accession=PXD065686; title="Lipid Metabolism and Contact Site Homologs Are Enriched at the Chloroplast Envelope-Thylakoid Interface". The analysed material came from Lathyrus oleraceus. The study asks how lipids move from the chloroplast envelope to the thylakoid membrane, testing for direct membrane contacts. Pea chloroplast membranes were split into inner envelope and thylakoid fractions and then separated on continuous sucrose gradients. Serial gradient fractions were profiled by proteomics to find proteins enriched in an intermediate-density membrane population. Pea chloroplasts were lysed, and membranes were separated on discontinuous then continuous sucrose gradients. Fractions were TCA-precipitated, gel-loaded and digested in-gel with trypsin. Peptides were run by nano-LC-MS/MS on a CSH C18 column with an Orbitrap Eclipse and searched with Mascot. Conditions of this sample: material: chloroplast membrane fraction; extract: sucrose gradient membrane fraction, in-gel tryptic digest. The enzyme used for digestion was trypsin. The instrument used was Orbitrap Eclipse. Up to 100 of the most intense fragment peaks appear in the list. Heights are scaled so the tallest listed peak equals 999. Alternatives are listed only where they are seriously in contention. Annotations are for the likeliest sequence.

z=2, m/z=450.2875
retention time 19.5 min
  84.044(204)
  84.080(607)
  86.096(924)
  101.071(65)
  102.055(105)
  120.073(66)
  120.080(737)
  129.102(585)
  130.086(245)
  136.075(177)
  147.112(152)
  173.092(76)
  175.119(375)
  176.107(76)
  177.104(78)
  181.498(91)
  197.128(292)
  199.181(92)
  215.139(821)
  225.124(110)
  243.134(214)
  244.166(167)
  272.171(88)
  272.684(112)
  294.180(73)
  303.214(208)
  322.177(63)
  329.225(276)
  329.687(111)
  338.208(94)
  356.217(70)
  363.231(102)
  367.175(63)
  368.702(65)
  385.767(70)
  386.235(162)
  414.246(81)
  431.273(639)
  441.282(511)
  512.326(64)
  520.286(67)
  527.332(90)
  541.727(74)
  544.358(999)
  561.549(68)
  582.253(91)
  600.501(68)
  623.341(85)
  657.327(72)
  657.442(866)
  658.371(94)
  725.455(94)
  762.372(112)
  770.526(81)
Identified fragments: {"84.044": "imm E-H2O", "84.080": "imm K-NH3", "86.096": "imm L/I", "101.071": "imm Q", "102.055": "a1", "175.119": "y1", "215.139": "a2", "225.124": "b2-H2O", "243.134": "b2", "272.684": "y4 2+", "303.214": "y2", "329.225": "y5 2+", "338.208": "b3-H2O", "356.217": "b3", "363.231": "b6 2+", "385.767": "y6 2+", "414.246": "y3-NH3", "431.273": "y3", "441.282": "parent-H2O 2+", "527.332": "y4-NH3", "544.358": "y4", "657.442": "y5", "725.455": "b6", "770.526": "y6"}
ID: ELLLQKR
Match confidence: 99%
Calculated monoisotopic mass: 898.5600 Da; Bond coverage: 6 of 6; Measured neutral mass: 898.560 Da; Residues whose order the peaks leave open: none